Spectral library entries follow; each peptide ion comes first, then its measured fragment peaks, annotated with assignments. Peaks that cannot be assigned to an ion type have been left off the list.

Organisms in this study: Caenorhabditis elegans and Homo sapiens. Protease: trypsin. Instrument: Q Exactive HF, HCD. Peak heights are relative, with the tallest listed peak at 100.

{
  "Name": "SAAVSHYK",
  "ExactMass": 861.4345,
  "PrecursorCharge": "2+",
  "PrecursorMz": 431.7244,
  "mass_to_charge": [60.045,72.081,84.081,110.072,129.102,130.087,131.082,141.066,147.113,159.077,230.112,258.146,310.177,388.162,395.203,447.235,534.268,633.338,704.371],
  "height": [14,67,39,30,58,28,100,11,72,72,22,9,10,7,12,10,26,14,27],
  "annotation": ["a1","V immonium","K-NH3 immonium","H immonium","y1-H2O","y1-NH3","a2","b2-H2O","y1","b2","b3","internal AVS","y2","internal SHY","internal AVSH","y3","y4","y5","y6"]
}
Confidence: high, 99%